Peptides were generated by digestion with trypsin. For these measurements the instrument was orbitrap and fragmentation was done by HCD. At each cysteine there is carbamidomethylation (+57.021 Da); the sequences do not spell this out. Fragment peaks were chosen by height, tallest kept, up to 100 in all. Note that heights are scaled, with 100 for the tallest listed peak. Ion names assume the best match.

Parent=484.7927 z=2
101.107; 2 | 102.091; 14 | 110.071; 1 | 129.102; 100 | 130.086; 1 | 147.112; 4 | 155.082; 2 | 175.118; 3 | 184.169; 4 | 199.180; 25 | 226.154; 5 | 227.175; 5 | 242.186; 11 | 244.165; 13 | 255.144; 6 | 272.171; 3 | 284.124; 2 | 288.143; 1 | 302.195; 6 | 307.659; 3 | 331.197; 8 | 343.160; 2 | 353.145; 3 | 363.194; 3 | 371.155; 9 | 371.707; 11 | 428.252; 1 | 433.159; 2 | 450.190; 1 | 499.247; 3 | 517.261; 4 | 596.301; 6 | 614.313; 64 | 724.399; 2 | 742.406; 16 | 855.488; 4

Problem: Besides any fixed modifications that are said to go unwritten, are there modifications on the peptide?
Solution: None.

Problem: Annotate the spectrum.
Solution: 147.112 y1; 517.261 y5; 614.313 y6; 307.659 y6^2+; 242.186 b2; 129.102 y1-H2O; 130.086 y1-NH3; 499.247 y5-H2O; 596.301 y6-H2O; 101.107 a1; 371.155 int(PSDA)

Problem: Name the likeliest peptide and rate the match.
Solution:
- KIIPPSDAK: 0.85
- something else: 0.15

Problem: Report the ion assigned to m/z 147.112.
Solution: For m/z 147.112, the assignment is y1: the last residue (K), charge 1+.

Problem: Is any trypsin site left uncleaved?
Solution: The number of missed sites is 1: after K1.

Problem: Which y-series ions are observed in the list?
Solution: y1, y5 and y6.